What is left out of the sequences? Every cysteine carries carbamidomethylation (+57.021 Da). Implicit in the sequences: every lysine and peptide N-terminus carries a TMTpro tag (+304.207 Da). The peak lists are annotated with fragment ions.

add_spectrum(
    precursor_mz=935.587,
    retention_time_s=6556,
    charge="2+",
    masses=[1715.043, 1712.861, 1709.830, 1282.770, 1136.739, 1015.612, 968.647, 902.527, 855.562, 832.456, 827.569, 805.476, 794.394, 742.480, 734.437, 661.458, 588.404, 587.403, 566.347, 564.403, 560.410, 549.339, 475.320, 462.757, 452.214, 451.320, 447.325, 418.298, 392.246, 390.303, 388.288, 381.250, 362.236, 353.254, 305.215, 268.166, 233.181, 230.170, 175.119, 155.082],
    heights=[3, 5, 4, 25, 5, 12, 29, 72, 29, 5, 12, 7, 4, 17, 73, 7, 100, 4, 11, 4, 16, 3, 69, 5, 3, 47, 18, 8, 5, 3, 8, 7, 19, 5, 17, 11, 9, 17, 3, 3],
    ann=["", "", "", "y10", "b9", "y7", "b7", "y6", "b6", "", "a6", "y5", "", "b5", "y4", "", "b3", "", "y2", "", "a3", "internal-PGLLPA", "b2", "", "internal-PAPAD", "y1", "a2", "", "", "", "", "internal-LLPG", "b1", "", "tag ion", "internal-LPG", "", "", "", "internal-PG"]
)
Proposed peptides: {"GLLPGLLPAPADK": "confident, 99%"}
Molecular formula: C75[13C]14H150N16[15N]4O22
Theoretical neutral mass: 1869.1585 Da
Bond coverage: 10 of 12
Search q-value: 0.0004
Stretches of unproven order: P4-G5, P10-A11

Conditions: Recorded for this sample: organism: Homo sapiens; influenza A virus; strain: A549; material: cells; fraction: F13. Protease used: trypsin. The data were collected using HCD fragmentation.